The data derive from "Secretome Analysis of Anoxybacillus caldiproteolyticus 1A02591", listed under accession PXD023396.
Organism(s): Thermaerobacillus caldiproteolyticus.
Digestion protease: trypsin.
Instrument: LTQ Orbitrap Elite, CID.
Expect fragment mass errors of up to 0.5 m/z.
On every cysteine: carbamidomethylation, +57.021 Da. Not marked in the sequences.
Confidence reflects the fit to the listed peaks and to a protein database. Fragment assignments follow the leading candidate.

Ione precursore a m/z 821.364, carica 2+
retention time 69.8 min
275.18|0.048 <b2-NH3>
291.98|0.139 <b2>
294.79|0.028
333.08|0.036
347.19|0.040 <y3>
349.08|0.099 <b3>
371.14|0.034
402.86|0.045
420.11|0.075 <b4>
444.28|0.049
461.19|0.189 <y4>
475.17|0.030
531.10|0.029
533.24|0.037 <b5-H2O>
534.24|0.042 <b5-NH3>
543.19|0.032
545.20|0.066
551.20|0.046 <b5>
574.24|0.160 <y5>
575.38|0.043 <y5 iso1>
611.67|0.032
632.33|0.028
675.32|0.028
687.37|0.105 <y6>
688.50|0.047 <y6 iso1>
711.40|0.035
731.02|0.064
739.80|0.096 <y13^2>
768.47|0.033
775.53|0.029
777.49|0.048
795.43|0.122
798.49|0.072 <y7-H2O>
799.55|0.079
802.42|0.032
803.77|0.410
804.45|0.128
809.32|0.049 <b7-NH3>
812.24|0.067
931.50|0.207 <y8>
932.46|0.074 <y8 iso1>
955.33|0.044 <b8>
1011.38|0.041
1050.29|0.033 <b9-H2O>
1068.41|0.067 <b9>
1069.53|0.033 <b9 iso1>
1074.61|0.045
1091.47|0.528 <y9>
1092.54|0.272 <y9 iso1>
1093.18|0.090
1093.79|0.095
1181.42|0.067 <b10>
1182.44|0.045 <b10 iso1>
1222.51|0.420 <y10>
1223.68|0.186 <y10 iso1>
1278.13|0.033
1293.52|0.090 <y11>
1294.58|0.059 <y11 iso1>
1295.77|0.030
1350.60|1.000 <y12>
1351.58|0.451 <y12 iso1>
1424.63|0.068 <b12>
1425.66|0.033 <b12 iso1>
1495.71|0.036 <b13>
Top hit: YQGAMCDELLNEAK
Match confidence: very strong, 99%
Modified residues: only the fixed ones; Formula: C68H108N18O25S2; Bond coverage: 12 of 13; Protein: Ribonuclease Z (rnz, A0A7W0BWF6); Protein positions: 274-287; Protein's organism: Thermaerobacillus caldiproteolyticus; Precursor neutral mass: 1640.713 Da; Order taken from the database: D7-E8